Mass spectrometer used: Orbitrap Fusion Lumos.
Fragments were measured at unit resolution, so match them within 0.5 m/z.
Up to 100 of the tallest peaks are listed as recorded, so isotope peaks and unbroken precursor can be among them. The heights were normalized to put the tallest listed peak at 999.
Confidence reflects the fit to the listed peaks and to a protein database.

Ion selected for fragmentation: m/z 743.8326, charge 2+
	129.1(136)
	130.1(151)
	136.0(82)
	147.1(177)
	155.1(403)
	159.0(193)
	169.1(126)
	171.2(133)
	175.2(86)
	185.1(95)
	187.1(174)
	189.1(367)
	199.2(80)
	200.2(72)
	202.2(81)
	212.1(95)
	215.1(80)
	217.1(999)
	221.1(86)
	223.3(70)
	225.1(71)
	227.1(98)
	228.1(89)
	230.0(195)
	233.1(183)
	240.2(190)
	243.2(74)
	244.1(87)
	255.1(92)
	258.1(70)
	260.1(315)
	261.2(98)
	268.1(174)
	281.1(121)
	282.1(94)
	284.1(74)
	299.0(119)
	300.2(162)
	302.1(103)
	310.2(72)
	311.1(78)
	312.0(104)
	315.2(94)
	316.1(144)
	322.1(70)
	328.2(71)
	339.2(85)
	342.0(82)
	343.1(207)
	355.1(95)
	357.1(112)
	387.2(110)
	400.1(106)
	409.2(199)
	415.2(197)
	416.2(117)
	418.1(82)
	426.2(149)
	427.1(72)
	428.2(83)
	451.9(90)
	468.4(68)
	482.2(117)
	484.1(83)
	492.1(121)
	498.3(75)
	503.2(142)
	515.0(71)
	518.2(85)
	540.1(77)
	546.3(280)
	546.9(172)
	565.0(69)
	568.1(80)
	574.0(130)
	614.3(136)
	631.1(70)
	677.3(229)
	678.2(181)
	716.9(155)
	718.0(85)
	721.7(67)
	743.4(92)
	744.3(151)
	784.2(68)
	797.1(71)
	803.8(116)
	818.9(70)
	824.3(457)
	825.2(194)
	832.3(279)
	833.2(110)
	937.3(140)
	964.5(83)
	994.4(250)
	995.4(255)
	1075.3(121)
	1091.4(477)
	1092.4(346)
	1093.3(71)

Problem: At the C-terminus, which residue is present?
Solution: Lysine [K].

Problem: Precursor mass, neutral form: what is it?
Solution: 1485.651 Da, the result of (m/z minus 1.00728) times 2.

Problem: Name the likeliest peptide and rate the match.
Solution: S[Phospho]EVPGIFCAGADLK, probability 99%

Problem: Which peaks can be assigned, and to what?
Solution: {"147.1": "y1 +K", "260.1": "y2 +L", "503.2": "y5 +GAD", "677.3": "y7 +CA", "339.2": "y7++", "824.3": "y8 +F", "937.3": "y9 +I", "994.4": "y10 +G", "1091.4": "y11 +P", "546.3": "y11++", "243.2": "y2-NH3", "357.1": "y3-H2O", "428.2": "y4-H2O", "825.2": "y8 isotope", "1092.4": "y11 isotope"}

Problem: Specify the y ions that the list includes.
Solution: y1, y2, y5, y7, y8, y9, y10 and y11.

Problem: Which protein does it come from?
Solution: Methylglutaconyl-CoA hydratase, mitochondrial (Auh, Q9JLZ3), residues 106 to 119.

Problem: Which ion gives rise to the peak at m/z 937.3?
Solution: What appears at m/z 937.3 is y9, namely the last 9 residues (IFCAGADLK), charge 1+.